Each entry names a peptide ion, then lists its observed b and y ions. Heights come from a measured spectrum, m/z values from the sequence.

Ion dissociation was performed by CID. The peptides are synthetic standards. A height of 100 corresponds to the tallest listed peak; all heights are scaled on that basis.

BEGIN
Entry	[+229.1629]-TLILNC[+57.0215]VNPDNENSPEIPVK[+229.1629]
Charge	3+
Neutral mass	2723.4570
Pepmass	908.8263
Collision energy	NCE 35
#m/z Int. ion
286.70 1 y3++
331.22 2 b1+
343.24 3 y4++
376.28 17 y1+
444.30 4 b2+
456.29 13 y6++
475.34 2 y2+
499.81 3 y7++
557.39 10 b3+
572.40 100 y3+
621.35 3 y9++
670.47 8 b4+
678.37 3 y10++
685.48 13 y4+
735.89 2 y11++
784.51 35 b5+
814.52 4 y5+
841.43 14 y13++
890.97 12 y14++
911.58 8 y6+
944.54 5 b6+
970.98 2 y15++
998.61 7 y7+
1028.00 3 y16++
1043.61 21 b7+
1084.55 4 y17++
1112.65 8 y8+
1157.66 47 b8+
1197.63 1 y19++
1241.69 3 y9+
1254.71 2 b9+
1369.73 3 b10+
1483.78 4 b11+
1567.82 1 y12+
1612.82 3 b12+
1726.86 4 b13+
1813.90 9 b14+
END

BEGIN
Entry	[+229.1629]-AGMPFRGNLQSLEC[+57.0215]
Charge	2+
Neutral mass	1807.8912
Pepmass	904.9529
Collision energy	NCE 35
#m/z Int. ion
301.21 4 b1+
358.23 7 b2+
489.27 14 b3+
508.21 1 y4+
530.78 3 b8++
586.32 2 b4+
587.32 4 b9++
612.30 1 y10++
651.35 18 b10++
660.82 2 y11++
694.87 28 b11++
733.39 5 b5+
749.35 2 y6+
751.41 25 b12++
754.85 2 y13++
815.93 100 b13++
863.39 4 y7+
889.49 6 b6+
1060.56 3 b8+
1076.52 2 y9+
1173.64 4 b9+
1301.70 7 b10+
1320.64 16 y11+
1388.73 2 b11+
1451.68 2 y12+
1501.81 4 b12+
1508.70 5 y13+
1630.86 3 b13+
END

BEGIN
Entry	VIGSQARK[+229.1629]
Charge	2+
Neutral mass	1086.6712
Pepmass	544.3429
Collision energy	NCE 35
#m/z Int. ion
213.16 14 b2+
270.18 7 b3+
357.21 5 b4+
366.24 5 y4++
376.28 100 y1+
409.76 14 y5++
438.27 34 y6++
485.27 13 b5+
494.81 61 y7++
532.38 16 y2+
603.41 7 y3+
712.41 28 b7+
731.47 23 y4+
818.50 5 y5+
875.53 49 y6+
988.61 4 y7+
END

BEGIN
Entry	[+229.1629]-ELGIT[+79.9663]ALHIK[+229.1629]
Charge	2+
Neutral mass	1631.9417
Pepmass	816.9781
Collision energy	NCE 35
#m/z Int. ion
359.21 12 b1+
376.28 100 y1+
405.77 3 y5++
472.30 13 b2+
489.36 30 y2+
529.32 20 b3+
552.82 7 y7++
572.80 5 b8++
581.33 2 y8++
626.42 34 y3+
629.34 61 b9++
637.88 7 y9++
642.40 29 b4+
739.50 50 y4+
810.54 21 y5+
894.45 11 b6+
991.55 6 y6+
1007.54 16 b7+
1104.64 3 y7+
1144.60 12 b8+
1161.66 9 y8+
1257.68 48 b9+
1274.74 7 y9+
END

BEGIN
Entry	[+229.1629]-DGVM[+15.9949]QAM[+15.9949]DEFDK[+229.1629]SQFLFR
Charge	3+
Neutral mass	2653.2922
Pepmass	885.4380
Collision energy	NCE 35
#m/z Int. ion
577.85 100 y7++
708.90 17 y9++
773.42 100 y10++
830.93 17 y11++
1109.48 17 b8+
1110.52 17 b15++
1155.56 17 y17++
1240.60 17 b17++
END

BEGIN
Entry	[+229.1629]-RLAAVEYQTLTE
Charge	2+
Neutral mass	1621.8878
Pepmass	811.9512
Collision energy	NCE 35
#m/z Int. ion
249.11 4 y2+
362.19 1 y3+
386.27 4 b1+
435.27 13 b6++
463.24 2 y4+
499.36 2 b2+
516.81 10 b7++
570.39 8 b3+
580.83 32 b8++
591.30 3 y5+
631.36 66 b9++
641.43 9 b4+
687.90 100 b10++
738.42 93 b11++
740.50 29 b5+
754.36 5 y6+
869.54 35 b6+
883.40 1 y7+
1032.60 17 b7+
1160.66 24 b8+
1261.71 12 b9+
1374.79 12 b10+
END

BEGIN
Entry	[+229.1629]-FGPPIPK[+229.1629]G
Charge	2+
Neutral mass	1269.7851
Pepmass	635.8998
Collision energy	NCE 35
#m/z Int. ion
377.24 32 b1+
433.30 4 y2+
434.26 40 b2+
530.35 100 y3+
531.31 27 b3+
598.38 27 b7++
643.43 3 y4+
740.49 13 y5+
741.45 49 b5+
837.54 44 y6+
838.50 18 b6+
894.56 40 y7+
END

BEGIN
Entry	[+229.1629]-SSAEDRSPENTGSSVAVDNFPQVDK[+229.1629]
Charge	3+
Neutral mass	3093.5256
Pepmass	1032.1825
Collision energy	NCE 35
#m/z Int. ion
376.28 35 y1+
404.23 2 b2+
408.24 7 y5++
475.27 3 b3+
481.78 3 y6++
491.30 9 y2+
530.27 1 b8++
590.37 9 y3+
594.79 9 b9++
604.31 11 b4+
651.81 2 b10++
702.33 5 b11++
718.43 8 y4+
719.34 37 b5+
730.84 1 b12++
774.42 6 y12++
815.48 93 y5+
817.93 16 y13++
846.44 2 y14++
867.41 25 b15++
875.44 5 b6+
902.93 50 b16++
952.46 33 b17++
962.47 20 b7+
1009.98 100 b18++
1018.51 2 y17++
1059.53 9 b8+
1067.04 44 y18++
1076.59 46 y7+
1110.55 3 y19++
1140.53 71 b20++
1188.57 40 b9+
1189.06 22 b21++
1191.62 18 y8+
1246.12 14 y21++
1253.09 10 b22++
1290.69 10 y9+
1302.61 10 b10+
1310.64 2 y22++
1346.16 1 y23++
1360.14 52 b24++
1361.73 36 y10+
1389.67 4 y24++
1403.66 4 b11+
1460.79 15 y11+
1547.71 3 b13+
1691.88 1 y14+
1733.81 4 b15+
1804.85 2 b16+
1903.92 3 b17+
1906.97 1 y16+
END

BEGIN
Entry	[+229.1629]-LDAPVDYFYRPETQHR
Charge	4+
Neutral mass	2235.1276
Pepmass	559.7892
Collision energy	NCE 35
#m/z Int. ion
175.12 2 y1+
271.15 1 y4++
312.18 18 y2+
343.25 2 b1+
384.19 2 y6++
411.88 1 y9+++
440.24 1 y3+
458.28 7 b2+
462.24 7 y7++
466.23 43 y10+++
529.32 94 b3+
537.60 2 y12+++
541.28 11 y4+
543.78 91 y8++
569.95 24 y13+++
593.63 3 y14+++
617.31 100 y9++
626.37 3 b4+
631.97 2 y15+++
670.33 2 y5+
688.01 2 b15+++
698.84 39 y10++
725.44 23 b5+
735.38 2 b10++
756.35 80 y11++
767.38 2 y6+
805.89 19 y12++
840.47 35 b6+
848.43 2 b12++
854.42 2 y13++
889.93 1 y14++
962.99 2 b14++
1003.53 7 b7+
END